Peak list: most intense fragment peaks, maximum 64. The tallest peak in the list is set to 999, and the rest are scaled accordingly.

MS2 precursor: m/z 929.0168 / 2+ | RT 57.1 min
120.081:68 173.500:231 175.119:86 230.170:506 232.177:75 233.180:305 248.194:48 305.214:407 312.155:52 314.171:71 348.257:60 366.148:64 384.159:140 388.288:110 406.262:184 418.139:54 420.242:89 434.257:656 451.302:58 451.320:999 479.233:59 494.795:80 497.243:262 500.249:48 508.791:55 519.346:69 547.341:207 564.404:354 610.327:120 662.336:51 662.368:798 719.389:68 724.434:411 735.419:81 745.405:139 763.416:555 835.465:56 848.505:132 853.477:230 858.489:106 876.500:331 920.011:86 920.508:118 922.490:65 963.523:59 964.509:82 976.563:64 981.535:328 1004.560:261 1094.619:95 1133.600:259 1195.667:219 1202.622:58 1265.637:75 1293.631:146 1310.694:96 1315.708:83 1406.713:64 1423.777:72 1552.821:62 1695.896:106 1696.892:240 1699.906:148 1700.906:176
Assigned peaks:
- whole tag, 305.214
- a1, 406.262
- int. QEC(+57.02), 418.139
- b1, 434.257
- y1, 451.320
- a2, 519.346
- b2, 547.341
- y2, 564.404
- b3, 662.368
- y3, 724.434
- a4, 735.419
- b4-H2O, 745.405
- b4, 763.416
- y4-H2O, 835.465
- a5, 848.505
- y4, 853.477
- b5-H2O, 858.489
- b5, 876.500
- precursor-H2O 2+, 920.011
- precursor-NH3 2+, 920.508
- y5-H2O, 963.523
- y5-NH3, 964.509
- a6, 976.563
- y5, 981.535
- b6, 1004.560
- y6, 1094.619
- b7, 1133.600
- y7, 1195.667
- a8, 1265.637
- b8, 1293.631
- y8, 1310.694
- b9, 1406.713
- y9, 1423.777
Best hit: (+304.21)-ELDTIQEC(+57.02)IK(+304.21)
Match confidence: almost certain
Modifications: a TMTpro tag on the N-terminus, carbamidomethylation on C8 and a TMTpro tag on K10
Molecular formula: C68[13C]14H139N15[15N]4O26S
Monoisotopic mass: 1856.0210 Da
Mass error: -1.1 ppm
Explained intensity: 68%
Bond coverage: 9 of 9
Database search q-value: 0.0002
Neutral mass: 1856.019 Da
Order not shown by the fragments: none

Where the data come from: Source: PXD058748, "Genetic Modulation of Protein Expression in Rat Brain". Species of origin: Rattus norvegicus. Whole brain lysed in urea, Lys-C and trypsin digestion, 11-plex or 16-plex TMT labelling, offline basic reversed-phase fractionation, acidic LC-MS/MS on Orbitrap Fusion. Digestion was done with trypsin. For these measurements the instrument was Orbitrap Fusion and fragmentation was done by HCD.